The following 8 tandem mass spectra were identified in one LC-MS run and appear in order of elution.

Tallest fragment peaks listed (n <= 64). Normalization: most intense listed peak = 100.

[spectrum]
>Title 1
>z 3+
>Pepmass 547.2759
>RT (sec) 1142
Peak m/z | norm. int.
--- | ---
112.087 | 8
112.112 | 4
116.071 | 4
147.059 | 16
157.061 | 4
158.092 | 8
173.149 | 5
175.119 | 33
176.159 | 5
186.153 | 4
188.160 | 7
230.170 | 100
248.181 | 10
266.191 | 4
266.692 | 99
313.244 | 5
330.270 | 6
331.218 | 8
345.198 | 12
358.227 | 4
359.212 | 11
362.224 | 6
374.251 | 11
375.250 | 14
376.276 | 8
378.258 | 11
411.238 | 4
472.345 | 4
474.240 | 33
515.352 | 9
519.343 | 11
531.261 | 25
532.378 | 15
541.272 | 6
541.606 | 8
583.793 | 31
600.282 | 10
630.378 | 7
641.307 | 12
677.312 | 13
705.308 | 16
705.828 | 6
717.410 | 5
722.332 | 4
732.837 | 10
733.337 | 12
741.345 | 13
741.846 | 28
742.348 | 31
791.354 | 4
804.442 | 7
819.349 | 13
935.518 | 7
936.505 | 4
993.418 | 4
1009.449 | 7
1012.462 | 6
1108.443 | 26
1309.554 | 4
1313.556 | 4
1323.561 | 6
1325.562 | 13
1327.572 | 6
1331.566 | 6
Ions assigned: intact tag at 230.170, y2^2 at 266.692, b2 at 474.240, y1 at 175.119, y8^2 at 583.793, b8 at 1108.443, b3 at 531.261, b4 at 705.308, y2 at 532.378, a4 at 677.312, b5 at 819.349, y9^2 at 641.307, b1 at 359.212, y2-NH3 at 515.352, parent-NH3^3 at 541.606, immonium R-NH3 at 112.087, a1 at 331.218, y1-NH3 at 158.092, y6 at 935.518, y5-NH3 at 804.442, y3-NH3 at 630.378, parent-H2O^3 at 541.272, y4-NH3 at 717.410, y5^2 at 411.238, b7 at 993.418, a5 at 791.354
Potential peptides:
  [+229.1629]-EDGC[+71.0371]NSSDK[+229.1629]R: 90%
Protein's organism: Homo sapiens

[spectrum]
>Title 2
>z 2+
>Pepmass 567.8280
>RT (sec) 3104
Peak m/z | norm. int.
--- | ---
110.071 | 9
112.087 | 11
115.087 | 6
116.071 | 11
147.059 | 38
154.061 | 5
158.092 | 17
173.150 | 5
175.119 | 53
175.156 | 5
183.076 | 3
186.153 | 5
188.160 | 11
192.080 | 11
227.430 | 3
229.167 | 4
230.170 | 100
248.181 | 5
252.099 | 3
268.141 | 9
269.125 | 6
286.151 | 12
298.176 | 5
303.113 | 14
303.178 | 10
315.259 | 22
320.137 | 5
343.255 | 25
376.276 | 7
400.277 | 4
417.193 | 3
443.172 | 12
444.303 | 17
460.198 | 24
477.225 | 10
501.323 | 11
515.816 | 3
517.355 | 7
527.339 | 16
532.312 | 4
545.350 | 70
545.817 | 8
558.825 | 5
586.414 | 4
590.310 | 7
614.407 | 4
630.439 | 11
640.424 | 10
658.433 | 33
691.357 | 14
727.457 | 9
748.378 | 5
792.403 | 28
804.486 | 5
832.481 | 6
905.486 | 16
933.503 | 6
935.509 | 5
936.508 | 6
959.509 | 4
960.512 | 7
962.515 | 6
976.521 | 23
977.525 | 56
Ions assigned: intact tag at 230.170, b3 at 545.350, y1 at 175.119, b4 at 658.433, y6 at 792.403, b1 at 343.255, y3-NH3 at 460.198, a1 at 315.259, b2 at 444.303, y1-NH3 at 158.092, b3-H2O at 527.339, y5 at 691.357, internal C[+71.0371]Q at 303.113, y2-NH3 at 286.151, a4 at 630.439, immonium R-NH3 at 112.087, y2 at 303.178, b4-H2O at 640.424, y3 at 477.225, a3 at 517.355, y4 at 590.310, b5 at 832.481, a5 at 804.486, parent-H2O^2 at 558.825
Potential peptides:
  [+229.1629]-LTTIC[+71.0371]QR: 90%
Protein's organism: Homo sapiens

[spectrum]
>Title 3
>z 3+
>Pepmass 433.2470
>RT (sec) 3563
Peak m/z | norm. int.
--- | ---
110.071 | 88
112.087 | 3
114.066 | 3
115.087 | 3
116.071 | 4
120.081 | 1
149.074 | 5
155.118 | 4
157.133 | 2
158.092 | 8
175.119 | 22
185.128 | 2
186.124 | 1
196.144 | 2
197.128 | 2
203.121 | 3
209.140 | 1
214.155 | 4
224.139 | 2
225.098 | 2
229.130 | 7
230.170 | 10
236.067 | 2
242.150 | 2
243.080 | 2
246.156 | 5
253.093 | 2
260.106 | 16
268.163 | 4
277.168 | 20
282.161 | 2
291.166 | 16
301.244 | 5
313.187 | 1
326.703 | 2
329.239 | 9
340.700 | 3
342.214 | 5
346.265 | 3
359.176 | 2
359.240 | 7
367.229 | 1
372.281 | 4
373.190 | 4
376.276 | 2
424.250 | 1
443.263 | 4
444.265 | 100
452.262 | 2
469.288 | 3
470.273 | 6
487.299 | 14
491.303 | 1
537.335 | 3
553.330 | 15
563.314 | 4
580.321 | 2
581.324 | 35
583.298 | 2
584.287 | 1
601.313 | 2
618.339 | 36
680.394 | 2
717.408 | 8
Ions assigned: b2 at 444.265, immonium H at 110.071, y5 at 618.339, b3 at 581.324, y1 at 175.119, b3^2 at 291.166, internal MQ at 260.106, a3 at 553.330, y4 at 487.299, intact tag at 230.170, b1 at 329.239, y1-NH3 at 158.092, y6 at 717.408, y3 at 359.240, y2-NH3 at 229.130, y4-NH3 at 470.273, y2 at 246.156, a1 at 301.244, y3-NH3 at 342.214, internal MQL at 373.190, b3-H2O at 563.314, internal QL-CO at 214.155, y4-H2O at 469.288, immonium R-NH3 at 112.087, b4^2 at 340.700, y5-NH3 at 601.313, internal QL at 242.150, internal LA at 185.128, b4 at 680.394, internal DH at 253.093, internal VMQ at 359.176, b3-H2O^2 at 282.161, internal DH-CO at 225.098, internal LA-CO at 157.133, internal QLA at 313.187
Potential peptides:
  (+229.16)-VDHVMQLAR: 99%
PTMs: a TMT 6/10/11-plex tag on the N-terminus | Share of listed intensity explained: 84% | Protein's organism: Homo sapiens | Order taken from the database: none

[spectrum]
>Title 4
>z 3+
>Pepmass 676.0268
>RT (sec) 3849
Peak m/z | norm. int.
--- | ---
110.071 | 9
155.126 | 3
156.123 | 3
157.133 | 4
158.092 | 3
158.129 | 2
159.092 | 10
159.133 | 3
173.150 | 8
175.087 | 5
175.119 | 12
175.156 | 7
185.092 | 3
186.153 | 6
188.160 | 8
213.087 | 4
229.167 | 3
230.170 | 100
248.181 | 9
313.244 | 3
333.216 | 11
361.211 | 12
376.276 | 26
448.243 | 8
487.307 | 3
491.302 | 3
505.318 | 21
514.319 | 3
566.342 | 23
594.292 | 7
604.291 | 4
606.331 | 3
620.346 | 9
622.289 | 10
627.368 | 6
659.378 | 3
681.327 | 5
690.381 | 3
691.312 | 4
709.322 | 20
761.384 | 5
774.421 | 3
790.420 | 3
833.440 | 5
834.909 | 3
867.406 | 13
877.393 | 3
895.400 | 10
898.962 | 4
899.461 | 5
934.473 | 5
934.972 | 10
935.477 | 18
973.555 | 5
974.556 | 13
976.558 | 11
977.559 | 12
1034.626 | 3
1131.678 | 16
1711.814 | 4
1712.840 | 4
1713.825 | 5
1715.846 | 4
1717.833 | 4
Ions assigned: intact tag at 230.170, y1 at 376.276, y6^2 at 566.342, y2 at 505.318, b4 at 709.322, y6 at 1131.678, a5 at 867.406, b1 at 361.211, a1 at 333.216, b3 at 622.289, immonium W at 159.092, b5 at 895.400, y3 at 620.346, b2 at 448.243, a3 at 594.292, internal PGK[+229.1629]D at 627.368, a4 at 681.327, b9^2 at 761.384, y10^2 at 833.440, b4-H2O at 691.312, b5-H2O at 877.393, y5 at 1034.626, y7^2 at 659.378, y2-H2O at 487.307
Potential peptides:
  [+229.1629]-MSC[+71.0371]SWPGK[+229.1629]DEK[+229.1629]: 90%
Protein's organism: Homo sapiens

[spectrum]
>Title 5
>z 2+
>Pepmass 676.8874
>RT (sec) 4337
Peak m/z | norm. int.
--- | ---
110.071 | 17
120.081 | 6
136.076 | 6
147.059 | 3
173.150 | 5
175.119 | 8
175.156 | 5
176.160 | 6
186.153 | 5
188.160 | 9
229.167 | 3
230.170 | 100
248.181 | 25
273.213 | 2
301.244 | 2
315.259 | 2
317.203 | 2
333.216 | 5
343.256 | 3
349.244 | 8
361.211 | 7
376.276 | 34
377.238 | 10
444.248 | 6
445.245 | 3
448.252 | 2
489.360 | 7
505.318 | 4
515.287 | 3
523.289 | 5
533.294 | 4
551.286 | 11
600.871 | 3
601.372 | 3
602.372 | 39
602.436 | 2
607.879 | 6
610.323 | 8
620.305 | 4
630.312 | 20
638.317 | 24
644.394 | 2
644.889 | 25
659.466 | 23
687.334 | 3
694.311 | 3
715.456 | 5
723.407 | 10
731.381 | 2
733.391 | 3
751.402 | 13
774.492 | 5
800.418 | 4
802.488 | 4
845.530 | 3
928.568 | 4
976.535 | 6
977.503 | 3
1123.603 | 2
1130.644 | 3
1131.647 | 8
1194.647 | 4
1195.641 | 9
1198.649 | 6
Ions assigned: intact tag at 230.170, y3 at 602.372, y1 at 376.276, b3 at 638.317, b4 at 751.402, b2 at 551.286, b1 at 377.238, a4 at 723.407, a1 at 349.244, a3 at 610.323, immonium F at 120.081, y6 at 976.535, y4 at 715.456, a2 at 523.289, y5 at 802.488, y2 at 505.318, b3-H2O at 620.305, b4-H2O at 733.391, b6 at 977.503
Potential peptides:
  [+229.1629]-FC[+71.0371]SLPEK[+229.1629]: 90%
Protein's organism: Homo sapiens

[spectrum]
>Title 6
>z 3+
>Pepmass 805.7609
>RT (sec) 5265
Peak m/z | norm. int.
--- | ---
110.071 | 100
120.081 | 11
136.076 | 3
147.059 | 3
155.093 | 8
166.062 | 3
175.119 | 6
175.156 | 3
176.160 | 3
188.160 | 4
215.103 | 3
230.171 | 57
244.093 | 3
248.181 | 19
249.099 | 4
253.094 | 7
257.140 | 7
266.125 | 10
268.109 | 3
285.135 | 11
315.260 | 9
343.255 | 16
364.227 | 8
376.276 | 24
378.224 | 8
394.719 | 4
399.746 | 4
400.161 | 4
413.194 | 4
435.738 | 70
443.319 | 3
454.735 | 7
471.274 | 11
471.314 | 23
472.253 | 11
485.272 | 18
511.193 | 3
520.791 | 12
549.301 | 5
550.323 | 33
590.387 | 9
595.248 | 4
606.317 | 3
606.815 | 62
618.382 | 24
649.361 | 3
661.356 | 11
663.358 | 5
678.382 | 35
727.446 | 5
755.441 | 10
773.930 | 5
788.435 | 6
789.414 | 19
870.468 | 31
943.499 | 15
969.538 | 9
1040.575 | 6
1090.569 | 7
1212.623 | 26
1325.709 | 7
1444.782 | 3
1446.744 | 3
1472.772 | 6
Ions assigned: immonium H at 110.071, b5^2 at 435.738, b9^2 at 606.815, intact tag at 230.171, y3 at 678.382, y2 at 550.323, b5 at 870.468, b9 at 1212.623, b3 at 618.382, y1 at 376.276, b2 at 471.314, y4-NH3 at 789.414, b6^2 at 485.272, b1 at 343.255, y5 at 943.499, b7^2 at 520.791, internal FH at 285.135, y3-NH3 at 661.356, y5^2 at 472.253, immonium F at 120.081, internal HQ at 266.125, b4 at 755.441, b6 at 969.538, a1 at 315.260, a3 at 590.387, b4^2 at 378.224, y6 at 1090.569, b10 at 1325.709, internal HD at 253.094, internal FH-CO at 257.140, b11 at 1472.772, y4-H2O at 788.435, b7 at 1040.575, b10^2 at 663.358, a4 at 727.446, b8^2 at 549.301, internal QFH at 413.194, internal FHD at 400.161, internal AGD at 244.093, a2 at 443.319, a11 at 1444.782, internal DV at 215.103, y10 at 1446.744
Potential peptides:
  [+229.1629]-LQFHDVAGDIFHQQC[+71.0371]K[+229.1629]: 90%
Protein's organism: Homo sapiens

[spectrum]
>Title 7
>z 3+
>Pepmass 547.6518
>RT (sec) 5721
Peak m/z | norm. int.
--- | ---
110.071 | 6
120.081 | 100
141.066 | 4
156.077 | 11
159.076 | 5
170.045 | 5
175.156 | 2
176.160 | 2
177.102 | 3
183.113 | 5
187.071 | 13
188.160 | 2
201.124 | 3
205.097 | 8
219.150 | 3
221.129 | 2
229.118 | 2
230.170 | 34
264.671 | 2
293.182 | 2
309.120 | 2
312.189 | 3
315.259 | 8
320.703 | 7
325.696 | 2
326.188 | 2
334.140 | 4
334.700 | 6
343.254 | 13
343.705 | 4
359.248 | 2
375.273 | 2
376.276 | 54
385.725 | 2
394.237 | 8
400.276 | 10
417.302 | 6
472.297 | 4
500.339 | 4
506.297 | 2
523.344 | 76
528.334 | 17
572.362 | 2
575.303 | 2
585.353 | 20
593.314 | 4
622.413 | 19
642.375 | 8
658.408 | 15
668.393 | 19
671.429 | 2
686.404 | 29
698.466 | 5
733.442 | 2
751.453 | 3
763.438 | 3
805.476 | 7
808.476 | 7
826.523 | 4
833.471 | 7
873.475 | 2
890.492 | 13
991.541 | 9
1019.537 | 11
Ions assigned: immonium F at 120.081, y2 at 523.344, y1 at 376.276, intact tag at 230.170, b5 at 686.404, b4 at 585.353, b5-H2O at 668.393, y3 at 622.413, b3 at 528.334, a5 at 658.408, internal GE at 187.071, b1 at 343.254, b7 at 890.492, b8 at 1019.537, b2 at 400.276, a8 at 991.541, a1 at 315.259, internal FG at 205.097, b6 at 833.471, y5 at 808.476, a6 at 805.476, internal GT at 159.076, internal GT-H2O at 141.066, internal FGE at 334.140, a3 at 500.339, internal EV-CO at 201.124, y4 at 751.453, internal FG-CO at 177.102, y1-NH3 at 359.248, y4-H2O at 733.442, b7-NH3 at 873.475, internal EV at 229.118
Potential peptides:
  (+229.16)-IGQGTFGEVFK(+229.16): 99%
PTMs: a TMT 6/10/11-plex tag on the N-terminus and a TMT 6/10/11-plex tag on K11 | Share of listed intensity explained: 81% | Protein's organism: Homo sapiens | Order taken from the database: none

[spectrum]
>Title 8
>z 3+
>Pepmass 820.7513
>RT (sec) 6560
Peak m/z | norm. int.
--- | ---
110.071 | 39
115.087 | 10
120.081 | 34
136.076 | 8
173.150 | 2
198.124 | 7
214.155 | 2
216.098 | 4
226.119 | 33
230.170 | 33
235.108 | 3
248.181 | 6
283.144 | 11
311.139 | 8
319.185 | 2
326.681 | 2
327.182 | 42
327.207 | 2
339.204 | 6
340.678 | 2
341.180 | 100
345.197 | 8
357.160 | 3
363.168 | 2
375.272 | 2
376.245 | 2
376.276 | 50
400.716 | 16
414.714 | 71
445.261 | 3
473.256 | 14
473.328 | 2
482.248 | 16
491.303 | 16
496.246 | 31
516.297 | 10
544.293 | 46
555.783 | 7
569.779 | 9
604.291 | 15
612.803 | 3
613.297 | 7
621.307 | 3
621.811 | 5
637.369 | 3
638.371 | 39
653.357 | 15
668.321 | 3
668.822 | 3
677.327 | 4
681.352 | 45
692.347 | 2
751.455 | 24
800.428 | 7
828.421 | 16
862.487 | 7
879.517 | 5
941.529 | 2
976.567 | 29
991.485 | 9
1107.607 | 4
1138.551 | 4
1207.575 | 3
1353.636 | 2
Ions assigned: b4^2 at 341.180, b5^2 at 414.714, y1 at 376.276, b3 at 544.293, b4 at 681.352, immonium H at 110.071, y3 at 638.371, immonium F at 120.081, intact tag at 230.170, internal PQ at 226.119, b6^2 at 496.246, y6 at 976.567, y4 at 751.455, y2 at 491.303, b5 at 828.421, b8-H2O^2 at 604.291, a4 at 653.357, b2 at 473.256, internal FY-CO at 283.144, a3 at 516.297, b7^2 at 569.779, b6 at 991.485, immonium Y at 136.076, internal FY at 311.139, b1 at 345.197, internal PQ-CO at 198.124, a5 at 800.428, b8^2 at 613.297, y5-NH3 at 862.487, internal PQI at 339.204, y5 at 879.517, internal SQ at 216.098, b7 at 1138.551, y7 at 1107.607, b9^2 at 677.327, a2 at 445.261, b9-H2O^2 13C at 668.822, internal FS at 235.108, b9-H2O^2 at 668.321, internal QMP at 357.160, b8-H2O at 1207.575, internal FSQ at 363.168, b9 at 1353.636
Potential peptides:
  (+229.16)-DQAHFYFSQMPQIFDK(+229.16): 99%
PTMs: a TMT 6/10/11-plex tag on the N-terminus and a TMT 6/10/11-plex tag on K16 | Share of listed intensity explained: 86% | Protein's organism: Homo sapiens | Order taken from the database: none

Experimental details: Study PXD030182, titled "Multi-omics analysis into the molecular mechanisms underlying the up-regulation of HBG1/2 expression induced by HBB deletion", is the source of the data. Species sampled: Homo sapiens. FASP trypsin digestion, 6-plex TMT labelling, HPLC peptide fractionation, TiO2 phosphopeptide enrichment; nano-LC (EASY-nLC 1000) C18 gradient with formic acid/acetonitrile, Orbitrap Exploris 480, DDA top-15 HCD. Conditions of this sample: strain: HUDEP2; material: cells; mixed conditions: wild type and HBB knockout. Proteolytic enzyme: trypsin. For these spectra the fragmentation method was HCD.